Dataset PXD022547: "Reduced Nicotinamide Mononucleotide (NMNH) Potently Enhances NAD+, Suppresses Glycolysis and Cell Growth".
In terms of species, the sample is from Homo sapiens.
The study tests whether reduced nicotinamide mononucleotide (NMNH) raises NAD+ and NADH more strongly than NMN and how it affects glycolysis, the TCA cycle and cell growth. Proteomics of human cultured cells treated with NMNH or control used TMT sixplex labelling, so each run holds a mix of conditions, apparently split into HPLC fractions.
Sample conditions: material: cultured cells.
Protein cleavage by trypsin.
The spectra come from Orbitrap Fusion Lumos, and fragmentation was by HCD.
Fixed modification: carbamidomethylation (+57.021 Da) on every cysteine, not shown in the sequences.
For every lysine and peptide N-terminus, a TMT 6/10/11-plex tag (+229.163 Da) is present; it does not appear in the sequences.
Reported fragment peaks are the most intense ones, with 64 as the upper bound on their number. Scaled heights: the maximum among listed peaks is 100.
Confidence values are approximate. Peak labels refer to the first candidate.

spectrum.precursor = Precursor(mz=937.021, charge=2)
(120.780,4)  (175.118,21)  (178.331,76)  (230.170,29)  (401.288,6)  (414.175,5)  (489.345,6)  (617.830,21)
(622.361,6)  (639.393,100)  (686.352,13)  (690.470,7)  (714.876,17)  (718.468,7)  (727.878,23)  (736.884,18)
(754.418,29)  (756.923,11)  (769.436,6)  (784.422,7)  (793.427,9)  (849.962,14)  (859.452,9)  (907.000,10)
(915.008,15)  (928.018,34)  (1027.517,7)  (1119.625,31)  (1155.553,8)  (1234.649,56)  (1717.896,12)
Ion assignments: y1 +R (175.12), y3 +LI (401.29), y5 +HT (639.39), y6 +D (754.42), y9 +GTD (1027.52), y12²⁺ +KGA (756.92), b2 +MK (718.47), b7 (1119.63), b8 +D (1234.65), b8²⁺ (617.83), b9²⁺ +H (686.35), b10²⁺ +T (736.88), b11²⁺ +L (793.43), b12²⁺ +I (849.96), y5-NH3 (622.36), b10-H2O²⁺ (727.88), b11-H2O²⁺ (784.42), a2 (690.47), prec-H2O²⁺ (928.02), intact tag (230.17)
Suggested sequence: MKGAGTDDHTLIR - 99%
Modified residues: only the fixed ones; Elemental formula: C74[13C]8H139N21[15N]2O24S; Theoretical neutral mass: 1872.0293 Da; Intensity explained: 73%; Cleavages seen: 9 of 12; Protein: Annexin A5 (ANXA5, P08758); Protein positions: 259-271; Species: Homo sapiens; Termini: one end was not made by the enzyme; Order not shown by the fragments: G3-A4, G5-D7